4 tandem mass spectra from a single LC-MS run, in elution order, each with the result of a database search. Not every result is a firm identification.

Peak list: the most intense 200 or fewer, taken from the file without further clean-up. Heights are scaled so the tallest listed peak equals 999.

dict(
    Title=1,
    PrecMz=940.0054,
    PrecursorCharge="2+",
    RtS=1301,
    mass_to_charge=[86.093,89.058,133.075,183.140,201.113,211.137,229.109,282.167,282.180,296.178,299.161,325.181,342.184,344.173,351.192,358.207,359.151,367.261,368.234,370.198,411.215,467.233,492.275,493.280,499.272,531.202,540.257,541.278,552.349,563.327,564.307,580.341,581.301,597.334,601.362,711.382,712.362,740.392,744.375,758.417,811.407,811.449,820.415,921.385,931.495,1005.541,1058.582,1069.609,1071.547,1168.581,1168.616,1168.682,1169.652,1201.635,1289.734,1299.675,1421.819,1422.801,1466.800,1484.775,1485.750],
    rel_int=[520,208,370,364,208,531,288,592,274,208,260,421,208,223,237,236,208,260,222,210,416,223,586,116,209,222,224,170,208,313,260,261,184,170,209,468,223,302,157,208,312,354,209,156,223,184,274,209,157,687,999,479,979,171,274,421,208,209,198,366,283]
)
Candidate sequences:
* PLALNAMPFLGTLETYK	80%
* anything else	20%
Fragment ions: 411.215 -> y3; 540.257 -> y4; 811.407 -> y7; 1071.547 -> y9; 1168.616 -> y10; 1299.675 -> y11; 1484.775 -> y13; 282.180 -> b3; 580.341 -> b6; 711.382 -> b7; 492.275 -> b5-NH3; 563.327 -> b6-NH3; 552.349 -> a6; 931.495 -> precursor-NH3^2; 358.207 -> internal PFL; 86.093 -> imm. L/I; 493.280 -> b5-NH3 M+1

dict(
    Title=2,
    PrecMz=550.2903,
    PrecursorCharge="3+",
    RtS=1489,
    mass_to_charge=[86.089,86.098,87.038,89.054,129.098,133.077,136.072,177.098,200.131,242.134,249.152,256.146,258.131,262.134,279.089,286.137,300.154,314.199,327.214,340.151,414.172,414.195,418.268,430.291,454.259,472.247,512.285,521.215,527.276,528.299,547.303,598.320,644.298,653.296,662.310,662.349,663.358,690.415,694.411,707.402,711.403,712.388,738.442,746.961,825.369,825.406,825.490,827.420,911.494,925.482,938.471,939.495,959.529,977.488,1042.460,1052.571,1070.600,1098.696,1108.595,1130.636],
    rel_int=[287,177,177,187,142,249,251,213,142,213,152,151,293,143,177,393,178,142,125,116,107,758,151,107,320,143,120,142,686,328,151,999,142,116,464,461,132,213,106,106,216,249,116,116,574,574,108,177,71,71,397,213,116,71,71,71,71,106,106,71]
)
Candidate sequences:
* (cam)-DIQIAILYDELSAK	75%
* anything else	25%
Fragment ions: 418.268 -> y4; 547.303 -> y5; 825.406 -> y7; 938.471 -> y8; 286.137 -> b2; 414.195 -> b3; 527.276 -> b4; 598.320 -> b5; 711.403 -> b6; 86.098 -> imm. L/I; 136.072 -> imm. Y

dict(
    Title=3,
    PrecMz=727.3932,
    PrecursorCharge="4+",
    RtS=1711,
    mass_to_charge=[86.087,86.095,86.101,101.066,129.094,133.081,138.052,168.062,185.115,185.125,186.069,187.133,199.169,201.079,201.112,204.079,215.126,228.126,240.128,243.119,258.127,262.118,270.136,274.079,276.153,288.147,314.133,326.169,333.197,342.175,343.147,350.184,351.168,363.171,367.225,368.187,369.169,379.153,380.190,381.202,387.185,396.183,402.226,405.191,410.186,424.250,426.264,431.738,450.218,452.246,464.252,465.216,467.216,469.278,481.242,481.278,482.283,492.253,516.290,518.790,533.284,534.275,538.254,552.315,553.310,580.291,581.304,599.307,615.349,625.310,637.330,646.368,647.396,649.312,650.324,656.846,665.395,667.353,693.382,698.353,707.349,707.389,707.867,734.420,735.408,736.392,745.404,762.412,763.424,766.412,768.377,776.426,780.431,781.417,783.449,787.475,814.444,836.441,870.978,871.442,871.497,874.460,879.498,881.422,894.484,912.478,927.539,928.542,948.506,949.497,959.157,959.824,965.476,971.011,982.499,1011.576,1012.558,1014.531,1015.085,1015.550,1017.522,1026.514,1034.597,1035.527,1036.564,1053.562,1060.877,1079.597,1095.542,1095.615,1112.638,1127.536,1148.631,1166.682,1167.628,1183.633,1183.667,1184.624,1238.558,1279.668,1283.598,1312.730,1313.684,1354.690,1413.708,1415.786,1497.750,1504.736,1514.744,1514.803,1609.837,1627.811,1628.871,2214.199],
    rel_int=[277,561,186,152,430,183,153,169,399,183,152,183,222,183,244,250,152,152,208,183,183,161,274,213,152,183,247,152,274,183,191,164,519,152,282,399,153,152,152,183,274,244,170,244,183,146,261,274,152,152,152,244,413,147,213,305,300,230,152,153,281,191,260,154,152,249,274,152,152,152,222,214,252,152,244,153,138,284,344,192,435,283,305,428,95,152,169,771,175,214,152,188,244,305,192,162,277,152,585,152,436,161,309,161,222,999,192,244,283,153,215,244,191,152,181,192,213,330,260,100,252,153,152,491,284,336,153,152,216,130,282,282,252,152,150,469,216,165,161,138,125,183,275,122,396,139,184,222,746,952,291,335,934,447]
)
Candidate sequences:
* IALQN(-nh3)AVSVSSLLLTTEATVHEIKEEK	60%
* IALQ(-nh3)NAVSVSSLLLTTEATVHEIKEEK	10%
* anything else	30%
The site of the modification is ambiguous.
Fragment ions, assuming the first: 276.153 -> y2; 405.191 -> y3; 533.284 -> y4; 646.368 -> y5; 912.478 -> y7; 1183.633 -> y10; 656.846 -> y11^2; 1413.708 -> y12; 707.349 -> y12^2; 1514.744 -> y13; 1627.811 -> y14; 814.444 -> y14^2; 870.978 -> y15^2; 971.011 -> y17^2; 1014.531 -> y18^2; 2214.199 -> y20; 185.125 -> b2; 426.264 -> b4; 693.382 -> b7; 780.431 -> b8; 879.498 -> b9; 1053.562 -> b11; 387.185 -> y3-H2O; 894.484 -> y7-H2O; 1095.542 -> y9-NH3; 698.353 -> y12-H2O^2; 1497.750 -> y13-NH3; 1609.837 -> y14-H2O; 762.412 -> b8-H2O; 948.506 -> b10-H2O; 949.497 -> b10-NH3; 1035.527 -> b11-H2O; 1148.631 -> b12-H2O; 665.395 -> a7; 380.190 -> internal HEI; 396.183 -> internal QN(-nh3)AV; 86.095 -> imm. L/I

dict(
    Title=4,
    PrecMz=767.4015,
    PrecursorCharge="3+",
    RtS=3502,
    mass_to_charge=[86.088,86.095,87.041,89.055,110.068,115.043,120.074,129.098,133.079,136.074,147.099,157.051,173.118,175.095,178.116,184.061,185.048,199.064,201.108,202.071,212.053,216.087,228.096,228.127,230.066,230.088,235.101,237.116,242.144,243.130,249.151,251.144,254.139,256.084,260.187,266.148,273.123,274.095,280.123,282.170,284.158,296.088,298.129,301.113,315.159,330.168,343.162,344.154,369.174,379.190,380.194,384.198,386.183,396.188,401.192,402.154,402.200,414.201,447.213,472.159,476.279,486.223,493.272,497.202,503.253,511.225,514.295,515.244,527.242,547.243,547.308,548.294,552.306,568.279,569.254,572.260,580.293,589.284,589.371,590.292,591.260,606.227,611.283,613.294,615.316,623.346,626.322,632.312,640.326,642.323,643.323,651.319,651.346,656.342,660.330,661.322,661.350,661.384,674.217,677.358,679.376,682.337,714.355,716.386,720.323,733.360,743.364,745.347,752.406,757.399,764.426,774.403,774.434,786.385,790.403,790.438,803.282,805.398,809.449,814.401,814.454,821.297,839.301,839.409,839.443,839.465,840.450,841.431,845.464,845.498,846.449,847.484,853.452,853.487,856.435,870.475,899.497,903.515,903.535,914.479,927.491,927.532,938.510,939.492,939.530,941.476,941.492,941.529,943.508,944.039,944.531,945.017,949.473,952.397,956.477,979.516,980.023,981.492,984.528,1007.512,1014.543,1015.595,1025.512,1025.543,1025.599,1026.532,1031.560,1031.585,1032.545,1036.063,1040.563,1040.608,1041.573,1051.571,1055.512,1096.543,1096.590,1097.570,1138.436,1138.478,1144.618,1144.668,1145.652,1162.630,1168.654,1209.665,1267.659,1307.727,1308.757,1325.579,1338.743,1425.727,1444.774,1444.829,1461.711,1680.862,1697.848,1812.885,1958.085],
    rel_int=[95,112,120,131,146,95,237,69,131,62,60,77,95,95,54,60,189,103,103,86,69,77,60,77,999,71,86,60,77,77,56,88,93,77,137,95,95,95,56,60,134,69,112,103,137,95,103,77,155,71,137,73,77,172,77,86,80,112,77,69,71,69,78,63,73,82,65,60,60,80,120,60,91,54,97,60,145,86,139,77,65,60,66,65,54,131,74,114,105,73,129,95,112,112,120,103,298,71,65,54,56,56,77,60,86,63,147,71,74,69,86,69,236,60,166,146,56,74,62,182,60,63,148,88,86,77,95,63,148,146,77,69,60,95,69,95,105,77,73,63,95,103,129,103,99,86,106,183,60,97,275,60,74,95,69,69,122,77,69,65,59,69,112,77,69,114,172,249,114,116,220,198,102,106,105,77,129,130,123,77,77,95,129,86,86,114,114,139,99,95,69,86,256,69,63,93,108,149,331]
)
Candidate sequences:
* NN(deam)IASLELHYLGAIENSSLLK	55%
* N(deam)NIASLELHYLGAIENSSLLK	35%
The site of the modification is ambiguous.
Fragment ions, assuming the first: 661.384 -> y6; 790.438 -> y7; 903.515 -> y8; 1031.585 -> y10; 1144.668 -> y11; 1307.727 -> y12; 1444.774 -> y13; 944.039 -> y17^2; 1958.085 -> y18; 1036.063 -> y19^2; 343.162 -> b3; 414.201 -> b4; 743.364 -> b7; 856.435 -> b8; 1014.543 -> y10-NH3; 396.188 -> b4-H2O; 839.409 -> b8-NH3; 626.322 -> b11-H2O^2; 86.095 -> imm. L/I

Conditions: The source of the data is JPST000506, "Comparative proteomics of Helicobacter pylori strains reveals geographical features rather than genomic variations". Sample details: organism: Helicobacter pylori. The digesting enzyme was trypsin.